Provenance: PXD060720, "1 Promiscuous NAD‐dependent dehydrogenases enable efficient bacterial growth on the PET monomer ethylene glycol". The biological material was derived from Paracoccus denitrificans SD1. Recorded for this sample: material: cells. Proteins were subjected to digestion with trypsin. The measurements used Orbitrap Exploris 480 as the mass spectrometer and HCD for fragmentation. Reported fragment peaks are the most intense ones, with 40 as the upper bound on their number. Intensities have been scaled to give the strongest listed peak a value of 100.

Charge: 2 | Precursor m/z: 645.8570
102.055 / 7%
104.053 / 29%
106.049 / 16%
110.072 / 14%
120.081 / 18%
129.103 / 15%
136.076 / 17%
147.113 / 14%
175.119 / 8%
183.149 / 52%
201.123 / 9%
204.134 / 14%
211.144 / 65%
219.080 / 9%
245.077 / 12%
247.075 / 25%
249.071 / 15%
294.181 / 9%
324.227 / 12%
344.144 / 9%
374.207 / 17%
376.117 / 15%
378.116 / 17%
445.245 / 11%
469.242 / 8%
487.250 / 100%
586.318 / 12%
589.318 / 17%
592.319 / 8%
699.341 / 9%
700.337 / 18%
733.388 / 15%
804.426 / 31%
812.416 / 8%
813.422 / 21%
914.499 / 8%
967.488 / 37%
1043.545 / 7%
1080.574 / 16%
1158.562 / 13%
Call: LPLYAFVPGEGK
Est. probability: 99%
PTMs: none | Theoretical neutral mass: 1289.7020 Da | Explained intensity: 63% | Backbone bonds with an ion: 9 of 11 | Source protein: DEAD/DEAH box helicase domain protein (Pden_1527, A1B283) | Residues: 1262-1273 | Species: Paracoccus denitrificans | Order not fixed by the main ion series: P8-E10
Annotation: y5 (487.250); b2 (211.144); a2 (183.149); y9 (967.488); y8 (804.426); immonium F (120.081); y11^2 (589.318); immonium Y (136.076); internal PLY (374.207); y10 (1080.574); y7 (733.388); y1-18 (129.103); y2 (204.134); y1 (147.113); y6 (586.318); b3 (324.227); internal PLYA (445.245); y5-18 (469.242); immonium E (102.055)